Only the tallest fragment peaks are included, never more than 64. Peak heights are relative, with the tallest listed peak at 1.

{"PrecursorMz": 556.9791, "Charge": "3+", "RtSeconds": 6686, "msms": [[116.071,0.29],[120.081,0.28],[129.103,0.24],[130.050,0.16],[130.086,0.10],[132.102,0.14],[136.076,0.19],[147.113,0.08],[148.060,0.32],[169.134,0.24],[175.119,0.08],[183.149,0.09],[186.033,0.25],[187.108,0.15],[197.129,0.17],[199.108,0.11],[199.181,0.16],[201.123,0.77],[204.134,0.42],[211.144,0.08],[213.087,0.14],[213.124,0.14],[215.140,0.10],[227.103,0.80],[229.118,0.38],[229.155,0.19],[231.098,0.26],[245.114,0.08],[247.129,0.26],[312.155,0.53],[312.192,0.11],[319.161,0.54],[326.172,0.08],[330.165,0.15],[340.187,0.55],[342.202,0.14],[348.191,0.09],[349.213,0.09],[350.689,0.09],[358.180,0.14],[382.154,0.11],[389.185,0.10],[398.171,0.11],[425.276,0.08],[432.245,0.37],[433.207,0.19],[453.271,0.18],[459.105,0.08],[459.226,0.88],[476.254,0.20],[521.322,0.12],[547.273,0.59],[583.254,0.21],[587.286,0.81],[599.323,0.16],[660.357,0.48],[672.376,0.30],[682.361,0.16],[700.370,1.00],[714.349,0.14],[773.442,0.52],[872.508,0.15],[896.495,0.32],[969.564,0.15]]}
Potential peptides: {"TPLM[+15.9949]QLPVLIDLN[+0.9840]GK": "very high, 99%"}
PTMs: oxidation on M4 and deamidation on N13
Formula: C75H129N17O23S
Backbone bonds with an ion: 13 of 14
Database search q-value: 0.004
Neutral mass: 1667.915 Da
Stretches of unproven order: T1-P2
Ions assigned: 147.113 y1 | 204.134 y2 | 319.161 y3 | 432.245 y4 | 547.273 y5 | 660.357 y6 | 773.442 y7 | 872.508 y8 | 969.564 y9 | 199.108 b2 | 312.192 b3 | 459.226 b4 | 587.286 b5 | 700.370 b6 | 896.495 b8 | 129.103 y1-H2O | 130.086 y1-NH3 | 187.108 y2-NH3 | 682.361 b6-H2O | 672.376 a6 | 169.134 internal-PV-CO | 183.149 internal-PL-CO | 197.129 internal-PV | 201.123 internal-ID-CO | 211.144 internal-PL | 229.118 internal-ID | 342.202 internal-LID | 358.180 internal-PLM[+15.9949] | 389.185 internal-LM[+15.9949]Q | 599.323 internal-PLM[+15.9949]QL

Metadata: Protease for the digest: trypsin. The instrument was Q Exactive.